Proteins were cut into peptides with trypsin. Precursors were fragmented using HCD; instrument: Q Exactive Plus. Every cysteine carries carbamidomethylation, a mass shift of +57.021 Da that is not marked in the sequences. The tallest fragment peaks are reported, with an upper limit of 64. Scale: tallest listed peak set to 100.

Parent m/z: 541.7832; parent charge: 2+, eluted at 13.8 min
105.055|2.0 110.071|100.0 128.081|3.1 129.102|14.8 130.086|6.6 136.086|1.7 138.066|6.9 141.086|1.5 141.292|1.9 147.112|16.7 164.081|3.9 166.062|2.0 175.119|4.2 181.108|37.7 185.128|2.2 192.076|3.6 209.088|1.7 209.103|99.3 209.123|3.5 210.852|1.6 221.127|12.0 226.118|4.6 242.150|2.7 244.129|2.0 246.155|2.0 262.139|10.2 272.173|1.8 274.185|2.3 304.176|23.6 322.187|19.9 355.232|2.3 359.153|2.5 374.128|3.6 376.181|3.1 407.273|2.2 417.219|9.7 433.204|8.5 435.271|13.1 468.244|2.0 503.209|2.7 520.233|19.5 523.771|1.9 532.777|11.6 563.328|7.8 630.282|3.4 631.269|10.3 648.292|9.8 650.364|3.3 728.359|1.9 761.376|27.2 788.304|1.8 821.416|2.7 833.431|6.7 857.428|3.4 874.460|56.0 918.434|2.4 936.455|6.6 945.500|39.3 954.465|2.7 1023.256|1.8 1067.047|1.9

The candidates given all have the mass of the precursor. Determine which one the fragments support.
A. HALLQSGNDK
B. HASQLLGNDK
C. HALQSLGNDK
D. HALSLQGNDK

Pick A, HALLQSGNDK.

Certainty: 99%
Annotation: 147.11 is y1, 262.14 is y2, 376.18 is y3, 433.20 is y4, 520.23 is y5, 648.29 is y6, 761.38 is y7, 874.46 is y8, 945.50 is y9, 209.10 is b2, 322.19 is b3, 435.27 is b4, 563.33 is b5, 650.36 is b6, 821.42 is b8, 936.46 is b9, 129.10 is y1-H2O, 130.09 is y1-NH3, 244.13 is y2-H2O, 359.15 is y3-NH3, 503.21 is y5-NH3, 630.28 is y6-H2O, 631.27 is y6-NH3, 857.43 is y8-NH3, 304.18 is b3-H2O, 918.43 is b9-H2O, 181.11 is a2, 407.27 is a4, 532.78 is precursor-H2O 2+, 185.13 is int AL, 242.15 is int LQ, 355.23 is int LLQ, 374.13 is int SGND, 110.07 is immonium H